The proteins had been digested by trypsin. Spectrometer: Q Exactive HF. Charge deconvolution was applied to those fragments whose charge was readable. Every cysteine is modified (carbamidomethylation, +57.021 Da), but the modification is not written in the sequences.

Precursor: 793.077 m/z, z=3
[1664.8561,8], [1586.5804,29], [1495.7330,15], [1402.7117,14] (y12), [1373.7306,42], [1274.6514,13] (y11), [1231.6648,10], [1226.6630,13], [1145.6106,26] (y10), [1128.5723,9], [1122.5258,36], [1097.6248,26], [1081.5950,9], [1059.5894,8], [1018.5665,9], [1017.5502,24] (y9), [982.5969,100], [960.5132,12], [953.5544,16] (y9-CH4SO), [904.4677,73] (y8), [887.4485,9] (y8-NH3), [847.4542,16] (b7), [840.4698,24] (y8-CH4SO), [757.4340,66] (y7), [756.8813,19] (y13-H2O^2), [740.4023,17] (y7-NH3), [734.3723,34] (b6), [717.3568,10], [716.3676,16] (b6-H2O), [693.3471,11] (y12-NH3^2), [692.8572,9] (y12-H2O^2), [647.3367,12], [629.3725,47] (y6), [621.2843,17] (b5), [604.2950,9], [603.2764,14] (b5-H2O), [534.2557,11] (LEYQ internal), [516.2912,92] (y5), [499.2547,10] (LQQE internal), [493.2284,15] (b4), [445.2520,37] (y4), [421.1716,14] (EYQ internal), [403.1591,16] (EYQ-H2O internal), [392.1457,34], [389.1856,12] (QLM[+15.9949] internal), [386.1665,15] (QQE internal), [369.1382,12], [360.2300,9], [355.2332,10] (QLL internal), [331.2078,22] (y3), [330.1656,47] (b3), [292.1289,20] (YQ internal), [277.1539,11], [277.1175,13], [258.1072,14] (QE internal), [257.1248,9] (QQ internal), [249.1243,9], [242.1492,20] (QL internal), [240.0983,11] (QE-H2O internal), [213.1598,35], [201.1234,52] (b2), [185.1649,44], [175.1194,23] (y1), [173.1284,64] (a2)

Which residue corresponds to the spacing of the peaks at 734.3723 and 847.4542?
The distance between the peaks is 113.0819, which fits the residue mass of leucine or isoleucine (L/I), 113.0841.

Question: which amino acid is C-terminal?
It is arginine (R).

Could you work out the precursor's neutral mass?
Neutral mass = 3 × (m/z − 1.00728) = 2376.209 Da.

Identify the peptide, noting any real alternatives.
1. SLEYQLLQQEQLM[+15.9949]QLANGVR (0.99)

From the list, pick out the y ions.
y1, y3, y4, y5, y6, y7, y8, y9, y10, y11 and y12.

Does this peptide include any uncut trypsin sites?
Count: 0.

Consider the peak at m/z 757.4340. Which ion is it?
Peak m/z 757.4340 -> y7: the last 7 residues (QLANGVR), charge 1+.

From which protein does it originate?
GYF domain-containing protein (At1g24300, F4I983), residues 953 to 972; the same sequence is also encoded elsewhere (other genes: 10).